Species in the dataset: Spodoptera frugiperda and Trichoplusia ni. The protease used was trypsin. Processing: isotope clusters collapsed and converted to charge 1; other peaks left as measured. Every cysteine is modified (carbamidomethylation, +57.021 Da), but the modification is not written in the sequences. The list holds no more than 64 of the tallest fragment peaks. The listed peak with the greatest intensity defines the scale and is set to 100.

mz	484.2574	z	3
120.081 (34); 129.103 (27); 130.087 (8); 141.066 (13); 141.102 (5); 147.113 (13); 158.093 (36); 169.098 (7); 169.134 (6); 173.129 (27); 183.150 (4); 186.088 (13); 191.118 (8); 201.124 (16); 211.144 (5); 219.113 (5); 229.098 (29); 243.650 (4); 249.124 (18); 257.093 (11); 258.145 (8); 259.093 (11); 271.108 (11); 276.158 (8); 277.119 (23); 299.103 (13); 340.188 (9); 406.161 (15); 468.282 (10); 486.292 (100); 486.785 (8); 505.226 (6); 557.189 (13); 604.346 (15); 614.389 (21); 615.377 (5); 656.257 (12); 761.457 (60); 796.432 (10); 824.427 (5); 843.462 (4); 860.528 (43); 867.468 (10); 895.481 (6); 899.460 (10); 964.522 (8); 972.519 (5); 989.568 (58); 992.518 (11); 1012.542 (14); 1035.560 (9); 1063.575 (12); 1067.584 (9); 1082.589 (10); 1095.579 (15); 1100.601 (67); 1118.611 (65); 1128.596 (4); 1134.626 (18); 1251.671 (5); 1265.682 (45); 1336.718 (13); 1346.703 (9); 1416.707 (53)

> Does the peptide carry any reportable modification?
No, none to report.

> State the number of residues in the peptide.
Peptide length = 12 residues.

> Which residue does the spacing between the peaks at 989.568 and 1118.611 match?
The gap equals 129.043 and corresponds to glutamate (E), which has a residue mass of 129.043.

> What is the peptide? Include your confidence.
NAFEEVFKPLEK
How sure: 0.99

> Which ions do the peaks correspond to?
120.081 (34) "imm F"; 129.103 (27) "y1-H2O"; 130.087 (8) "y1-NH3"; 141.066 (13) "?"; 141.102 (5) "?"; 147.113 (13) "y1"; 158.093 (36) "a2"; 169.098 (7) "?"; 169.134 (6) "?"; 173.129 (27) "?"; 183.150 (4) "int PL-CO"; 186.088 (13) "b2"; 191.118 (8) "int AF-CO"; 201.124 (16) "?"; 211.144 (5) "int PL"; 219.113 (5) "int AF"; 229.098 (29) "?"; 243.650 (4) "y4²⁺"; 249.124 (18) "int FE-CO"; 257.093 (11) "?"; 258.145 (8) "y2-H2O"; 259.093 (11) "int EE"; 271.108 (11) "?"; 276.158 (8) "y2"; 277.119 (23) "int FE"; 299.103 (13) "?"; 340.188 (9) "int PLE"; 406.161 (15) "int FEE"; 468.282 (10) "y4-H2O"; 486.292 (100) "y4"; 486.785 (8) "?"; 505.226 (6) "?"; 557.189 (13) "?"; 604.346 (15) "?"; 614.389 (21) "y5"; 615.377 (5) "?"; 656.257 (12) "?"; 761.457 (60) "y6"; 796.432 (10) "?"; 824.427 (5) "?"; 843.462 (4) "?"; 860.528 (43) "y7"; 867.468 (10) "?"; 895.481 (6) "?"; 899.460 (10) "?"; 964.522 (8) "?"; 972.519 (5) "?"; 989.568 (58) "y8"; 992.518 (11) "?"; 1012.542 (14) "?"; 1035.560 (9) "?"; 1063.575 (12) "?"; 1067.584 (9) "?"; 1082.589 (10) "?"; 1095.579 (15) "?"; 1100.601 (67) "y9-H2O"; 1118.611 (65) "y9"; 1128.596 (4) "?"; 1134.626 (18) "?"; 1251.671 (5) "?"; 1265.682 (45) "y10"; 1336.718 (13) "y11"; 1346.703 (9) "?"; 1416.707 (53) "?"